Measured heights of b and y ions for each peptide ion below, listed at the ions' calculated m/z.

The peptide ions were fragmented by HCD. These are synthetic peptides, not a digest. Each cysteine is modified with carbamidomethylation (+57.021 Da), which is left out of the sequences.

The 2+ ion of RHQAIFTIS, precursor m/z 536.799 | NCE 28
m/z 106.050 | rel_int 4 | annotation y1
m/z 110.071 | rel_int 4 | annotation immonium H
m/z 219.134 | rel_int 55 | annotation y2
m/z 247.135 | rel_int 13 | annotation b4(2+)
m/z 294.167 | rel_int 9 | annotation b2
m/z 303.677 | rel_int 44 | annotation b5(2+)
m/z 320.182 | rel_int 9 | annotation y3
m/z 377.211 | rel_int 51 | annotation b6(2+)
m/z 422.226 | rel_int 10 | annotation b3
m/z 427.735 | rel_int 75 | annotation b7(2+)
m/z 467.250 | rel_int 5 | annotation y4
m/z 484.277 | rel_int 7 | annotation b8(2+)
m/z 493.263 | rel_int 29 | annotation b4
m/z 606.347 | rel_int 75 | annotation b5
m/z 753.415 | rel_int 58 | annotation b6
m/z 854.463 | rel_int 100 | annotation b7
m/z 967.547 | rel_int 5 | annotation b8

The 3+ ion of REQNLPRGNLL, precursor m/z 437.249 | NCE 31
m/z 132.102 | rel_int 40 | annotation y1
m/z 286.151 | rel_int 3 | annotation b2
m/z 414.210 | rel_int 9 | annotation b3
m/z 447.749 | rel_int 4 | annotation b7(2+)
m/z 476.260 | rel_int 5 | annotation b8(2+)
m/z 528.253 | rel_int 36 | annotation b4
m/z 533.281 | rel_int 100 | annotation b9(2+)
m/z 589.823 | rel_int 15 | annotation b10(2+)
m/z 641.337 | rel_int 9 | annotation b5
m/z 669.404 | rel_int 23 | annotation y6

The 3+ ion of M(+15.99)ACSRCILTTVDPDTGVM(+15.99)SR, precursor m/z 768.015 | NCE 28
m/z 175.119 | rel_int 6 | annotation y1
m/z 219.080 | rel_int 4 | annotation b2
m/z 391.641 | rel_int 5 | annotation b6(2+)
m/z 439.705 | rel_int 51 | annotation y8(2+)
m/z 448.183 | rel_int 16 | annotation b7(2+)
m/z 497.219 | rel_int 9 | annotation y9(2+)
m/z 504.725 | rel_int 25 | annotation b8(2+)
m/z 546.753 | rel_int 12 | annotation y10(2+)
m/z 555.249 | rel_int 14 | annotation b9(2+)
m/z 565.276 | rel_int 11 | annotation y5
m/z 597.277 | rel_int 14 | annotation y11(2+)
m/z 605.773 | rel_int 7 | annotation b10(2+)
m/z 666.324 | rel_int 23 | annotation y6
m/z 704.343 | rel_int 6 | annotation y13(2+)
m/z 781.351 | rel_int 14 | annotation y7
m/z 878.404 | rel_int 100 | annotation y8
m/z 895.358 | rel_int 18 | annotation b7
m/z 947.429 | rel_int 5 | annotation b17(2+)
m/z 993.431 | rel_int 52 | annotation y9
m/z 1008.442 | rel_int 19 | annotation b8
m/z 1042.482 | rel_int 7 | annotation y18(2+)
m/z 1092.499 | rel_int 13 | annotation y10
m/z 1109.490 | rel_int 8 | annotation b9
m/z 1193.547 | rel_int 13 | annotation y11
m/z 1210.538 | rel_int 5 | annotation b10
m/z 1294.594 | rel_int 6 | annotation y12
m/z 1309.606 | rel_int 5 | annotation b11
m/z 1424.633 | rel_int 12 | annotation b12

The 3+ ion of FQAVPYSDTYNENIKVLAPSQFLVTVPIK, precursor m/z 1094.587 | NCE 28
m/z 147.113 | rel_int 2 | annotation y1
m/z 260.197 | rel_int 1 | annotation y2
m/z 276.134 | rel_int 63 | annotation b2
m/z 347.171 | rel_int 100 | annotation b3
m/z 357.250 | rel_int 23 | annotation y3
m/z 446.240 | rel_int 11 | annotation b4
m/z 456.318 | rel_int 3 | annotation y4
m/z 557.366 | rel_int 6 | annotation y5
m/z 656.434 | rel_int 2 | annotation y6
m/z 769.518 | rel_int 1 | annotation y7
m/z 998.596 | rel_int 1 | annotation y18(2+)
m/z 1183.587 | rel_int 1 | annotation b21(2+)
m/z 1187.673 | rel_int 2 | annotation y21(2+)
m/z 1228.730 | rel_int 13 | annotation y11
m/z 1245.186 | rel_int 1 | annotation y22(2+)
m/z 1288.702 | rel_int 3 | annotation y23(2+)
m/z 1299.767 | rel_int 8 | annotation y12
m/z 1370.234 | rel_int 2 | annotation y24(2+)
m/z 1412.851 | rel_int 6 | annotation y13
m/z 1418.760 | rel_int 41 | annotation y25(2+)
m/z 1468.294 | rel_int 2 | annotation y26(2+)
m/z 1503.813 | rel_int 3 | annotation y27(2+)
m/z 1511.920 | rel_int 4 | annotation y14
m/z 1640.015 | rel_int 3 | annotation y15
m/z 1753.099 | rel_int 1 | annotation y16

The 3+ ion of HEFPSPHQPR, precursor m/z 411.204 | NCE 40
m/z 175.119 | rel_int 68 | annotation y1
m/z 267.109 | rel_int 94 | annotation b2
m/z 269.148 | rel_int 46 | annotation y4(2+)
m/z 272.172 | rel_int 75 | annotation y2
m/z 317.675 | rel_int 35 | annotation y5(2+)
m/z 361.191 | rel_int 6 | annotation y6(2+)
m/z 400.230 | rel_int 63 | annotation y3
m/z 409.717 | rel_int 11 | annotation y7(2+)
m/z 414.177 | rel_int 100 | annotation b3
m/z 537.289 | rel_int 66 | annotation y4
m/z 598.262 | rel_int 20 | annotation b5
m/z 634.342 | rel_int 69 | annotation y5
m/z 721.374 | rel_int 29 | annotation y6
m/z 818.427 | rel_int 35 | annotation y7